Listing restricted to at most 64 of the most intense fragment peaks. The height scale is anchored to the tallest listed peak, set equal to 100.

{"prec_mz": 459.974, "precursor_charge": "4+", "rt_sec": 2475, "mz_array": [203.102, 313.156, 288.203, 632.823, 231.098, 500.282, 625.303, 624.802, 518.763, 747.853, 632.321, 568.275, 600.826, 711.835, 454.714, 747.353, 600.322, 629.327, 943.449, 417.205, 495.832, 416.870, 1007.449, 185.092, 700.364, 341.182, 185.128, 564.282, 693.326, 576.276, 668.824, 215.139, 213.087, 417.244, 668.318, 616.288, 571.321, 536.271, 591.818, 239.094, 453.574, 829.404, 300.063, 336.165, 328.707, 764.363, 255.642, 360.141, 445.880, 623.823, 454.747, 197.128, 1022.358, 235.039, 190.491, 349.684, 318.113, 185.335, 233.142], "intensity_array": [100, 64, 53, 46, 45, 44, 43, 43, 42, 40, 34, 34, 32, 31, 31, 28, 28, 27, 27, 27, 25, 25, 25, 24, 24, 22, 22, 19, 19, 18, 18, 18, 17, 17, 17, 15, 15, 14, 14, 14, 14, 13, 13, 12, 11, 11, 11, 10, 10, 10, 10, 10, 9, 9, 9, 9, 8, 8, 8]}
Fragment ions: no assignments
Proposed sequence: no confident match
Neutral mass: 1835.867 Da

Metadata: Source organism: Chlorobaculum tepidum TLS. Conditions of this sample: material: whole cell lysate; time: 20 hours post incubation. Protease for the digest: trypsin. Fragmentation = HCD.